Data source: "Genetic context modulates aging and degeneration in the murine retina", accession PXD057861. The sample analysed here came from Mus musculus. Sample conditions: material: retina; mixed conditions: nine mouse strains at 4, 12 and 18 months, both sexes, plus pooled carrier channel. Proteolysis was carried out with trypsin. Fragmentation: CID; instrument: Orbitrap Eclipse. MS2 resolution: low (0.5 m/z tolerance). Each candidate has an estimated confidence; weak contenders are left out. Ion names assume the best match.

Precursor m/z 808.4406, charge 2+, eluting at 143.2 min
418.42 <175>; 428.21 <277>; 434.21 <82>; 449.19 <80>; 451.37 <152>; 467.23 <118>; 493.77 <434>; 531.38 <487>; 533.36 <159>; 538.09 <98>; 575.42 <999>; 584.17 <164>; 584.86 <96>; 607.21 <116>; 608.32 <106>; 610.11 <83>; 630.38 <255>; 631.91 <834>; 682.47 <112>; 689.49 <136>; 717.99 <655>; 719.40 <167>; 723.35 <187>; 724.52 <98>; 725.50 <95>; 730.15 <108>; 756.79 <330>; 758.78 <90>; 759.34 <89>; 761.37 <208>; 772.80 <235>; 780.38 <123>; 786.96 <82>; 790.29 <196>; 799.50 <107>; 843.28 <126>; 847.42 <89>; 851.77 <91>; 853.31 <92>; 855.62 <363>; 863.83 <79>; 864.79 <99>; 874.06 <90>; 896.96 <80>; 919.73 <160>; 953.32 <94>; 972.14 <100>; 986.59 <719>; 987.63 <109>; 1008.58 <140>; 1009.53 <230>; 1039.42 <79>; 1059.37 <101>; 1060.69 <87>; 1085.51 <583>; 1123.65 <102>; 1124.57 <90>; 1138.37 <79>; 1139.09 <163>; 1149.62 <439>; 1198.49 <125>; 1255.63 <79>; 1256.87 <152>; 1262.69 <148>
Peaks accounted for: b1 at 418.42, y4 at 467.23, b2 at 531.38, y5 at 630.38, b4 at 756.79, y6 at 761.37, parent-H2O 2+ at 799.50, b5 at 855.62, b6 at 986.59, b6 13C at 987.63, y9 at 1085.51, b7 at 1149.62, y10 at 1198.49, b8 at 1262.69
Assignment: (+304.21)-LLPQVMYLDGY (prob. 0.99)
Precursor mass error: +0.9 ppm; Matched intensity: 33%; Bond coverage: 7 of 10; Organism: Mus musculus; Measured neutral mass: 1614.867 Da; Order taken from the database: P3-Q4, D9-Y11